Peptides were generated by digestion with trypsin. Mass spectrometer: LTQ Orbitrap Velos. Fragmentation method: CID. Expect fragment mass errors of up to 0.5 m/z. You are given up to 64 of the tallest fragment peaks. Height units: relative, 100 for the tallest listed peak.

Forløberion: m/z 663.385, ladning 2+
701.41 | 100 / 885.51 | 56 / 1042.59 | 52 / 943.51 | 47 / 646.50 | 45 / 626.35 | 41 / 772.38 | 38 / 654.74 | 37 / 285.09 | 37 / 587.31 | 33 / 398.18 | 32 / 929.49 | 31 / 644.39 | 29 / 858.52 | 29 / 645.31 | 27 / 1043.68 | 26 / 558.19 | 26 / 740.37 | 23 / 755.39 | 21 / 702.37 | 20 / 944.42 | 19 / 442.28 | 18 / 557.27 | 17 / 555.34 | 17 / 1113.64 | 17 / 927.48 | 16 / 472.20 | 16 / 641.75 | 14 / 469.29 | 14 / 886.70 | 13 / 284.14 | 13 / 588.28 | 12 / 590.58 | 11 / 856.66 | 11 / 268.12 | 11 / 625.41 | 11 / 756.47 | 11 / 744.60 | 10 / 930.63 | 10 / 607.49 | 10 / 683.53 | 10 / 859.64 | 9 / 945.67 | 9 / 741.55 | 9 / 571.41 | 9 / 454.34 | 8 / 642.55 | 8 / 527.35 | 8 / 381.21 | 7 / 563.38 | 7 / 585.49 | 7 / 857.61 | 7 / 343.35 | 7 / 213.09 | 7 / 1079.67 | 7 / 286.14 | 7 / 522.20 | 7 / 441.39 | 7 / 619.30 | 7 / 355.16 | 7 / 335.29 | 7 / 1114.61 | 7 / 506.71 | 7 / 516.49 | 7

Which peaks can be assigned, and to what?
y3 +GMK at 335.29, y4 +H at 472.20, y5 +L at 585.49, y7 +GL at 755.39, y8 +T at 856.66, y9 +S at 943.51, y10 +V at 1042.59, y11 +A at 1113.64, y11++ at 557.27, b2 +LV at 213.09, b3 +A at 284.14, b6 +VST at 571.41, b12++ at 590.58, y4-H2O at 454.34, a4 at 355.16, a5 at 442.28, precursor-H2O++ at 654.74, y7 isotope at 756.47, y8 isotope at 857.61, y9 isotope at 944.42, y10 isotope at 1043.68, y11 isotope at 1114.61

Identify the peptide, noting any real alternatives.
LVAVSTGLLHGMK (prob. 0.99)

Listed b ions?
b2, b3, b6 and b12.